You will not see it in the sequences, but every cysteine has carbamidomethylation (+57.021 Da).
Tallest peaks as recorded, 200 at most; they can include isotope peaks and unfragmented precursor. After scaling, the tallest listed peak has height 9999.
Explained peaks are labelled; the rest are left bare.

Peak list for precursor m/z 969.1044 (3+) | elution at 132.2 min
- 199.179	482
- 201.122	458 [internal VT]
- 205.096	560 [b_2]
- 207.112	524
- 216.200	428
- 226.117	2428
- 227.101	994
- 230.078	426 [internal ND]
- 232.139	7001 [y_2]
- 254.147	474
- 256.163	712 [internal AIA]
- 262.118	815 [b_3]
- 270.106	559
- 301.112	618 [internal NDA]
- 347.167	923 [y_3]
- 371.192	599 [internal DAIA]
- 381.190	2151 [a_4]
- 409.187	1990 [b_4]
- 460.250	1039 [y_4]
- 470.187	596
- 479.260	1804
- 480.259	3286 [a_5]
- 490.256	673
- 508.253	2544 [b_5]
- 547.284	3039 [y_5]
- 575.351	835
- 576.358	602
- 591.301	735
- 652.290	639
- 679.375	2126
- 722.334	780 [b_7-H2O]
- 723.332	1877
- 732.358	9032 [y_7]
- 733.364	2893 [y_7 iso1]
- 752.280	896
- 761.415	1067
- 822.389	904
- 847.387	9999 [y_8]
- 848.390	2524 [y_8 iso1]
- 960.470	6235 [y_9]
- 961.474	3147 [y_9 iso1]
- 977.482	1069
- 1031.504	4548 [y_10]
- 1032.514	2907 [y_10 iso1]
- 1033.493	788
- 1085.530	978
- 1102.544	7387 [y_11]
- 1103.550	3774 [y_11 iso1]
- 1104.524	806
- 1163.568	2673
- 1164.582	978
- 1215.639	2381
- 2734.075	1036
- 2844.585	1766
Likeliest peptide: GFGFVTMSSETDMNDAIAALDGQSLDGR - firm
Modifications: none | Formula: C121H189N33O46S2 | Calculated monoisotopic mass: 2904.2906 Da | Backbone bonds with an ion: 13 of 27 | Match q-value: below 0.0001 | Measured neutral mass: 2904.291 Da

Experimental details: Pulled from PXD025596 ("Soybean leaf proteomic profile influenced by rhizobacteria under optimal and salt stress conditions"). The sample was sourced from Glycine max. Sample conditions: material: leaf; setting: growth chamber, vermiculite; time: 28 days after planting. Digestion of the proteins employed trypsin. Measured on Q Exactive HF.